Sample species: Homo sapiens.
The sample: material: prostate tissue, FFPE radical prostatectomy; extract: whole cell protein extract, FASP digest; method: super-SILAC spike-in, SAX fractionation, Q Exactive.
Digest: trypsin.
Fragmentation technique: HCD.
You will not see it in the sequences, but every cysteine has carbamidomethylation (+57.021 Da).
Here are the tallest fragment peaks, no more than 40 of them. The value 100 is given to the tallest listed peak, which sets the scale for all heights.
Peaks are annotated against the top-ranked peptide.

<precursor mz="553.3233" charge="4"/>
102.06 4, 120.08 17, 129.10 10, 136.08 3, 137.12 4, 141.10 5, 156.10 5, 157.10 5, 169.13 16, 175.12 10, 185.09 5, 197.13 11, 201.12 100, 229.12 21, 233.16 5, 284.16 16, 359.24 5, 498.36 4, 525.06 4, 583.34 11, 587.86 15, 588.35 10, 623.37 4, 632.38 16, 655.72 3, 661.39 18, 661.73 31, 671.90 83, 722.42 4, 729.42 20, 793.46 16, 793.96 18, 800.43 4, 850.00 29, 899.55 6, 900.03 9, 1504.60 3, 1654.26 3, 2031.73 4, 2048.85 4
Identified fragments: {"y1+": 175.12, "y3+": 359.24, "y11++": 587.86, "y12++": 623.37, "y13++": 671.90, "y14++": 729.42, "y15++": 793.46, "y16++": 850.00, "y17++": 899.55, "y18+++": 632.38, "y19+++": 661.39, "b2+": 229.12, "a2+": 201.12, "int(SP-CO)": 157.10, "int(PV-CO)": 169.13, "int(SP)": 185.09, "int(PV)": 197.13, "int(SPV)": 284.16, "Imm-F": 120.08, "y19+++ iso1": 661.73, "y15++ iso1": 793.96}
Best hit: DISPVLKDPASFRAAIGLLAR, almost certain
Modified residues: none | Molecular formula: C100H168N28O28 | Protein match: Adenine phosphoribosyltransferase (APRT, P07741) | Species: Homo sapiens | Measured neutral mass: 2209.264 Da